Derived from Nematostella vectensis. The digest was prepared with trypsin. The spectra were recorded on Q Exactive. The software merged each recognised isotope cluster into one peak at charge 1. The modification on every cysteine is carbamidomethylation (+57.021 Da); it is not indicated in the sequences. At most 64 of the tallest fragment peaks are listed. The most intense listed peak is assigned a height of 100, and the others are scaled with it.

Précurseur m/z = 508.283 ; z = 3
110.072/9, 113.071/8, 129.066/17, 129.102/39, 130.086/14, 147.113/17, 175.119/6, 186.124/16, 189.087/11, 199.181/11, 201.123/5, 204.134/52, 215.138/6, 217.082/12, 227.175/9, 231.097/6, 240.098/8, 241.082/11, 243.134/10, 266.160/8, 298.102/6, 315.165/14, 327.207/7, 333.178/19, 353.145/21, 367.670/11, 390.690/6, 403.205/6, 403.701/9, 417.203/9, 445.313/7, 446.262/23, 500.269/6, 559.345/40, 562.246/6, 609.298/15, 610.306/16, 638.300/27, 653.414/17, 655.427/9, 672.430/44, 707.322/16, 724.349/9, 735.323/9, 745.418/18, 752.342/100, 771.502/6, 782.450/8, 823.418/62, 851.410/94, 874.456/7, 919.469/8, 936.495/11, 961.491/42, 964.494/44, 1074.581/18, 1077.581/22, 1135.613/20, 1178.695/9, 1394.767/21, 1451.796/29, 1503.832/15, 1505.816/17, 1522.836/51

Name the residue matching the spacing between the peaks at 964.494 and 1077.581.
The gap amounts to 113.087; the matching residue is leucine or isoleucine (L/I) at residue mass 113.084.

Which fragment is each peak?
147.113 = y(1), 204.134 = y(2), 333.178 = y(3), 446.262 = y(4), 559.345 = y(5), 672.430 = y(6), 771.502 = y(7), 1178.695 = y(10), 1394.767 = y(12), 1451.796 = y(13), 129.066 = b(2), 638.300 = b(6), 752.342 = b(7), 851.410 = b(8), 964.494 = b(9), 1077.581 = b(10), 129.102 = y(1)-18, 130.086 = y(1)-17, 186.124 = y(2)-18, 315.165 = y(3)-18, 735.323 = b(7)-17, 367.670 = b(7)-18^2, 417.203 = b(8)-18^2, 610.306 = a(6), 724.349 = a(7), 823.418 = a(8), 936.495 = a(9), 1522.836 = p, 189.087 = int(TD-28), 199.181 = int(LL-28), 215.138 = int(LE-28), 217.082 = int(TD), 227.175 = int(LL), 243.134 = int(LE), 110.072 = imm. H

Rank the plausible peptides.
AGTDRHNVLLLEGK (high, 99%)

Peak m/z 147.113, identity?
The identity of the m/z 147.113 peak is y(1): the last residue (K), charge 1+.